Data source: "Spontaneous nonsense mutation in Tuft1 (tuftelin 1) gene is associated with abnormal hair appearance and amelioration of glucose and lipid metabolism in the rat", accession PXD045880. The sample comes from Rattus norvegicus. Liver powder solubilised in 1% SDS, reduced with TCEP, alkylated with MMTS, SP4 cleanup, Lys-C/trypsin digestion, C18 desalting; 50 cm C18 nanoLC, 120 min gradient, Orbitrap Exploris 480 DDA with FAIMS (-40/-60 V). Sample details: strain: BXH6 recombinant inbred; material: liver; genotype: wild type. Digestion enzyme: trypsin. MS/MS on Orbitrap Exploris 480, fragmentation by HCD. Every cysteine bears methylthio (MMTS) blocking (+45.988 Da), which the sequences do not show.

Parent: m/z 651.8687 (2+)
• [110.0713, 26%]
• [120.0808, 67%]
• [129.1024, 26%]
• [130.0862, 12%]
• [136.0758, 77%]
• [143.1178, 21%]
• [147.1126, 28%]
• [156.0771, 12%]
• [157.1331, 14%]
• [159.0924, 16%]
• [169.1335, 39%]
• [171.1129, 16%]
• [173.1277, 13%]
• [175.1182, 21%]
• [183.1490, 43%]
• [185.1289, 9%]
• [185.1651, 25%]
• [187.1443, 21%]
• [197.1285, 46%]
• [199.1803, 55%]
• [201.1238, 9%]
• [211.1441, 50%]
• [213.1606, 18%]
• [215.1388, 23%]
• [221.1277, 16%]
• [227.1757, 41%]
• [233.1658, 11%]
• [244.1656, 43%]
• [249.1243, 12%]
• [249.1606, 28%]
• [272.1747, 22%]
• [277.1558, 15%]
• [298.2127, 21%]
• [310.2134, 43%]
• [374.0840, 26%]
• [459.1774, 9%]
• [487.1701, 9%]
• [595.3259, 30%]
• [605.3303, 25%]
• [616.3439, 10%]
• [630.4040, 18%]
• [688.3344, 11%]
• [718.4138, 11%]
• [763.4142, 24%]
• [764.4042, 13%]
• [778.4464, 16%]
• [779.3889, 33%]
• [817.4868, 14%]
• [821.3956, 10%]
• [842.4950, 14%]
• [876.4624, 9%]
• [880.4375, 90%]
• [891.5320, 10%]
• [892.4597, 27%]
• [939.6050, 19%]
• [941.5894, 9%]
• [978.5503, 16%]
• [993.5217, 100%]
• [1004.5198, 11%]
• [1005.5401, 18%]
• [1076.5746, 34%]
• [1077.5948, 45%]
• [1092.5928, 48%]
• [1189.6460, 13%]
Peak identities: 175.1182 is y1, 183.1490 is a2, 211.1441 is b2, 310.2134 is b3, 595.3259 is y10^2, 779.3889 is y6, 880.4375 is y7, 993.5217 is y8, 1092.5928 is y9, 1189.6460 is y10
Candidate peptides:
1. LPVLTCTLQLR - 99%
PTMs: only the fixed ones; Share of listed intensity explained: 28%; Backbone bonds with an ion: 6 of 10; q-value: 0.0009; Source protein: Pyridoxal-dependent decarboxylase domain-containing protein 1 (Pdxdc1, A0A1W2Q6L1)